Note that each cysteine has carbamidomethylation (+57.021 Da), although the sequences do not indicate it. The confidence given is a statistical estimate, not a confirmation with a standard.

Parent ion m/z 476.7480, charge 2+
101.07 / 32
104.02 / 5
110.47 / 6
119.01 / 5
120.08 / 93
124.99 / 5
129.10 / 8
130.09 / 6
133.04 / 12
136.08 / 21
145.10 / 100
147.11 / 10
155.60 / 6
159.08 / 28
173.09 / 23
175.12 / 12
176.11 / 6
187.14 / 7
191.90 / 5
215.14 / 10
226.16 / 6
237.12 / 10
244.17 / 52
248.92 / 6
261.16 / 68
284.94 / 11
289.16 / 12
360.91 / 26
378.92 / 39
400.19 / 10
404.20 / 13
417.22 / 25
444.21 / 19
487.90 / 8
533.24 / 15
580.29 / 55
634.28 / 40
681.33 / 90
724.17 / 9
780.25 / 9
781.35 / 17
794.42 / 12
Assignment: SALTYQGGR, 0.99
Elemental formula: C40H65N13O14
Matched intensity: 37%
From protein: Zn-dependent protease (HMPREF9195_00437, A0AA87NUG7)
Residues whose order the peaks leave open: S1-A2
Assigned peaks:
  681.33 y6
  580.29 y5
  244.17 a3
  101.07 immonium Q
  159.08 b2
  417.22 y4
  136.08 immonium Y
  175.12 y1
  289.16 y3
  794.42 y7
  400.19 y4-17

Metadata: Conditions of this sample: material: cell pellet. Digestion: trypsin. What were the spectra measured on? Q Exactive.